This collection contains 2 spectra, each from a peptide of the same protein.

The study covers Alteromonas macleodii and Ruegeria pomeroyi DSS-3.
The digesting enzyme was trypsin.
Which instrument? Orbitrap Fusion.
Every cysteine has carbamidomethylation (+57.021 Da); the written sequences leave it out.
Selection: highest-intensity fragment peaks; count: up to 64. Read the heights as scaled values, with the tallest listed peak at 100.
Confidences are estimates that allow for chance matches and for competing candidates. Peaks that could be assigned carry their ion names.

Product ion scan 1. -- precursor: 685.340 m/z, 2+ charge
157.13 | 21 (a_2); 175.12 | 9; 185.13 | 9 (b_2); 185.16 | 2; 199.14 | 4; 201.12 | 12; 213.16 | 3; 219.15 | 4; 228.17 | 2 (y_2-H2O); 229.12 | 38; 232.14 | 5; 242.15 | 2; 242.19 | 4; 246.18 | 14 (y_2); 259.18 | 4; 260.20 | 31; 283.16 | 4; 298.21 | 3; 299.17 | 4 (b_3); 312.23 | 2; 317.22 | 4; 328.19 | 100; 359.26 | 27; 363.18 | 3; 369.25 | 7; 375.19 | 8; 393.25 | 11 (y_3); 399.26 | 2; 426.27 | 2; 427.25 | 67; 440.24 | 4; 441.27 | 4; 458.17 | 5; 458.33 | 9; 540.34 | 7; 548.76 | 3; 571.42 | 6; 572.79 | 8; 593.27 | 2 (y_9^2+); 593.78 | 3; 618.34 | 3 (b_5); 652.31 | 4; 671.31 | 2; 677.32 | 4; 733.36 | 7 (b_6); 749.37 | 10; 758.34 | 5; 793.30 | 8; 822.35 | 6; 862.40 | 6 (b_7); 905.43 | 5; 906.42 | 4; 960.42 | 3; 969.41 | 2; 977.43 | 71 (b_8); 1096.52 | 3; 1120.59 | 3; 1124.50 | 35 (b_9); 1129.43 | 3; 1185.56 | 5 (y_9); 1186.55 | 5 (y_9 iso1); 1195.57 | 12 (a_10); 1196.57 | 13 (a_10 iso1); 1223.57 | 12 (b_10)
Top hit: AINYRDEDFVK [0.99]

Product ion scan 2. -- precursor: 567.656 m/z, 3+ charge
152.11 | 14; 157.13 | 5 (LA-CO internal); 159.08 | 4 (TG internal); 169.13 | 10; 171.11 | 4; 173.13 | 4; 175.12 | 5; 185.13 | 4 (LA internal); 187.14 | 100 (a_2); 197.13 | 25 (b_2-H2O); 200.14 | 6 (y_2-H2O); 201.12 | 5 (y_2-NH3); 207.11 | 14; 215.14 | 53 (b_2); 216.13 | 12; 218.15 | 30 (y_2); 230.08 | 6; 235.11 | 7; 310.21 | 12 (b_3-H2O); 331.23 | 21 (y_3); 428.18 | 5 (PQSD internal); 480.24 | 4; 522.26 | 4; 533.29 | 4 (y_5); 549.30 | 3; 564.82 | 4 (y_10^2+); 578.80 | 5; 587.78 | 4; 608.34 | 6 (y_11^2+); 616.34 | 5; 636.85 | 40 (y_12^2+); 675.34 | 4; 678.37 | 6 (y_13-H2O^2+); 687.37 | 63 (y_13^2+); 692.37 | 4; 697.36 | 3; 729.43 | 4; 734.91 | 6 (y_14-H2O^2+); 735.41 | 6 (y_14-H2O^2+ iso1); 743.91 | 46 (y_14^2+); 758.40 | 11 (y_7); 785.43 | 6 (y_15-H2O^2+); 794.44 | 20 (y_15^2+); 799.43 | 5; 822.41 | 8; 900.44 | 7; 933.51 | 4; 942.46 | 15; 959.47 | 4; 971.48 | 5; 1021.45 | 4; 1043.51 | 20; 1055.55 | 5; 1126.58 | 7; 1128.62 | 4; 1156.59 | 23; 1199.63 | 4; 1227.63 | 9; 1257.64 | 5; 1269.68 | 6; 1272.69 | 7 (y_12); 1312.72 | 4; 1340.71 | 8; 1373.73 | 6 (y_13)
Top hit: LTLTGSTLRPQSDLAK [0.99]

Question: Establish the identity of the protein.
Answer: Alcohol dehydrogenase, zinc-containing (SPO0231, Q5LX27, Ruegeria pomeroyi).

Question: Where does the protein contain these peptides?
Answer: AINYRDEDFVK (192-202), LTLTGSTLRPQSDLAK (258-273).

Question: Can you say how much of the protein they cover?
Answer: Together they cover 27 out of 327 residues (8%).